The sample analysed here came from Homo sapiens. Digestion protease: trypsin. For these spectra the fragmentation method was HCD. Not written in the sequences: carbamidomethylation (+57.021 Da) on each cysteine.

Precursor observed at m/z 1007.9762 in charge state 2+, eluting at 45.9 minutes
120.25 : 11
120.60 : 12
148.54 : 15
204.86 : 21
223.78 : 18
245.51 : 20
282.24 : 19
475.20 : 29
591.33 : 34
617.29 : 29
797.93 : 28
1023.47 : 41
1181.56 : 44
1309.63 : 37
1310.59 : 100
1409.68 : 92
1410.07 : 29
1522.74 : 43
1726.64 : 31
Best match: YNNTLVESASTQ[Deamidated]DALTMR
Est. probability: 90%
Mods: deamidation on Q12; Chemical formula: C83H135N23O33S; Error: +3.2 ppm; Source protein: Tumor necrosis factor receptor superfamily member 19 (TNFRSF19, Q9NS68); Location: 378-395; Order taken from the database: Y1-T4, S8-A9, S10-D13, A14-R18
Peak assignments:
b4-H2O	475.20
y5	591.33
y9	1023.47
y11	1181.56
y12	1310.59
y13	1409.68
y14	1522.74